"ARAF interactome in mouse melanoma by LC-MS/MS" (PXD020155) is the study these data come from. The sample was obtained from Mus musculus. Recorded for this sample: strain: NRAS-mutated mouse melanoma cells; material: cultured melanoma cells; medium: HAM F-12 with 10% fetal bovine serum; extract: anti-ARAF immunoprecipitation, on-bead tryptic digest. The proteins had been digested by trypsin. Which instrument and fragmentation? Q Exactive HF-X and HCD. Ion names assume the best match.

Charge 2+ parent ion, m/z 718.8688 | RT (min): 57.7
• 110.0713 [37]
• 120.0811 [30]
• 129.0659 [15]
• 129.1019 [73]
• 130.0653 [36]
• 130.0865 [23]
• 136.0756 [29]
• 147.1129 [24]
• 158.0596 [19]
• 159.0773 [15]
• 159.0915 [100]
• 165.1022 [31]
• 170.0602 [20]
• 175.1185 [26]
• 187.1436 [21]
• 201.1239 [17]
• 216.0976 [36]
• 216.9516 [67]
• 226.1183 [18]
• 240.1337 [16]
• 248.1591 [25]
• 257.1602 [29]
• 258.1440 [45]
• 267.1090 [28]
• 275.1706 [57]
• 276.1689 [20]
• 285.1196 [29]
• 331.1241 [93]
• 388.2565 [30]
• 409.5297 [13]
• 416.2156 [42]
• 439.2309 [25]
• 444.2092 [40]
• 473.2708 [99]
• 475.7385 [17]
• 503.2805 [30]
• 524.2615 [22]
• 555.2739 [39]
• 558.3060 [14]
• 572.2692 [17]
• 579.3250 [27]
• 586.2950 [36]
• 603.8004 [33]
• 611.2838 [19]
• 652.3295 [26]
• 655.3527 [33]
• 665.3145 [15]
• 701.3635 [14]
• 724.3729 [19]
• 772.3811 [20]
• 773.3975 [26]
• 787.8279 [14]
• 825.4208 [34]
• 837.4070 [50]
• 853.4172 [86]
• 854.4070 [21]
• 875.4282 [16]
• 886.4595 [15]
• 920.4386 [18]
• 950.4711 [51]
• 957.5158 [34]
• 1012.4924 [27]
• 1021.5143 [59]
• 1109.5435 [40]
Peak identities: y1-H2O (129.1019), y9 (1021.5143), y8 (950.4711), y7 (837.4070), y2-H2O (258.1440), b5 (416.2156), b3 (216.0976), b4-H2O (285.1196), y7-CH4SO (773.3975), y1 (147.1129), y1-NH3 (130.0865), y8++ (475.7385), y5 (665.3145), b2 (129.0659)
Rank 1: GASSIAITALM[Oxidation]EEK
Conf.: 0.99
Competing matches: none
PTMs: oxidation on M11
Elemental formula: C60H105N15O23S
Explained intensity: 24%
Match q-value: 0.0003
Protein: E3 ubiquitin-protein ligase RBBP6 (Rbbp6, P97868)
Taxon: Mus musculus
Further peaks fit a co-eluting peptide: GGRPNEIEPPPPEMPPWQK, charge 3, m/z 719.36; its peaks: y2 (275.1706), y4 (558.3060), y5 (655.3527), b7 (724.3729), b8 (853.4172), y8 (1012.4924), y9 (1109.5435)